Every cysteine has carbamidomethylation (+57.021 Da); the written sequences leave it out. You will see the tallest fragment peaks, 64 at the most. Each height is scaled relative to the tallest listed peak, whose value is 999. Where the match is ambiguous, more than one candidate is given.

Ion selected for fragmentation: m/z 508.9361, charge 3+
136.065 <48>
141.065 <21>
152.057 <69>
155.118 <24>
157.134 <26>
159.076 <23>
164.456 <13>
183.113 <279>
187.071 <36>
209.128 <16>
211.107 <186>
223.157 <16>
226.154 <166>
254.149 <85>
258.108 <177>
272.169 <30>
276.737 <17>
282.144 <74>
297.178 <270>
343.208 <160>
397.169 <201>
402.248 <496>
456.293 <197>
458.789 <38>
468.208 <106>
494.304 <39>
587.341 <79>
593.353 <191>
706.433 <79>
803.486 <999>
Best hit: AS(ph)LADALPLHIAPR - 99%
Error: +0.2 ppm
Bonds covered: 9 of 13
Protein: E3 ubiquitin-protein ligase ZNRF1 (ZNRF1, Q8ND25)
Organism: Homo sapiens
Measured neutral mass: 1523.786 Da
Order taken from the database: A1-L3, A4-D5, P13-R14
Fragment annotation: 272.169 is y2 +PR; 343.208 is y3 +A; 456.293 is y4 +I; 593.353 is y5 +H; 297.178 is y5++; 706.433 is y6 +L; 803.486 is y7 +P; 402.248 is y7++; 458.789 is y8++ +L; 494.304 is y9++ +A; 587.341 is y11++ +AD; 141.065 is b2-H3PO4; 254.149 is b3-H3PO4; 159.076 is int. AD-CO; 187.071 is int. AD; 258.108 is int. ADA

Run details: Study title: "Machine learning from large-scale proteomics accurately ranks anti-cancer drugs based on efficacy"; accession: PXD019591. Sample organism: Homo sapiens. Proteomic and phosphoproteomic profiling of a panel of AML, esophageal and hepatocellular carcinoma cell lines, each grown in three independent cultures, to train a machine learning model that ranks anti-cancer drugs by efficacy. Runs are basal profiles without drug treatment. Digestion of the proteins employed trypsin. What were the spectra measured on? Q Exactive Plus.